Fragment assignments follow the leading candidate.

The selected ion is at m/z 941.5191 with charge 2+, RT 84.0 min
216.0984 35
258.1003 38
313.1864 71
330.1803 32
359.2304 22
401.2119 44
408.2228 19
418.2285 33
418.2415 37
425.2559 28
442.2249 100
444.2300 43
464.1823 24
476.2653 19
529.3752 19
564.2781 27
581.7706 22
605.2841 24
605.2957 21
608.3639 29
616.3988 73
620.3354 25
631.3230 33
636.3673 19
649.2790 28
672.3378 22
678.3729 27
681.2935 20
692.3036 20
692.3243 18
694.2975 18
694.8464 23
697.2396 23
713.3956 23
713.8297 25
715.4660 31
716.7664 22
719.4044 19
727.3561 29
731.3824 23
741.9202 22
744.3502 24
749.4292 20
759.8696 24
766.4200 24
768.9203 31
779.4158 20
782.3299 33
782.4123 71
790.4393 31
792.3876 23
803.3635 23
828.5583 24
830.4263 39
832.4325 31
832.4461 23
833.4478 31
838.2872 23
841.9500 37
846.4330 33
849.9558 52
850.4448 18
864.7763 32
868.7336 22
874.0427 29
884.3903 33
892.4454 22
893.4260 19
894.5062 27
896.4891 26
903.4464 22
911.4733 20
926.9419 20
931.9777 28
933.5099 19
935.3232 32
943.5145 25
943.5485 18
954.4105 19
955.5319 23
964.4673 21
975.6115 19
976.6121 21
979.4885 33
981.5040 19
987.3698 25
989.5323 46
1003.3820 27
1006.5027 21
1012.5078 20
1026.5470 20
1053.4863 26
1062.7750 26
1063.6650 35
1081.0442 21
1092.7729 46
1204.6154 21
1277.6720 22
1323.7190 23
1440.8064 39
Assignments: 529.3752: y5+, 616.3988: y6+, 715.4660: y7+, 828.5583: y8+, 975.6115: y9+, 1440.8064: y13+, 313.1864: b3+, 442.2249: b4+, 605.2957: b5+, 692.3243: b6+, 803.3635: b7-NH3+, 976.6121: y9+ 13C
Candidate: ALQEYSQSFIVSLVLGK
Est. probability: 99%
Modifications: none
Molecular formula: C87H140N20O26
Matched intensity: 16%
Cleavages seen: 9 of 16
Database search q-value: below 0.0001
Protein: Diacylglycerol lipase-beta (DAGLB, Q8NCG7)
Position in protein: 478-494
Organism: Homo sapiens
Measured neutral mass: 1881.024 Da

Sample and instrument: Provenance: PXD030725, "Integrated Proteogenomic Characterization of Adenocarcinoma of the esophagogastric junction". This one is from Homo sapiens. Conditions of this sample: material: esophagogastric junction tissue. Proteolysis was carried out with trypsin. The instrument used was autoflex.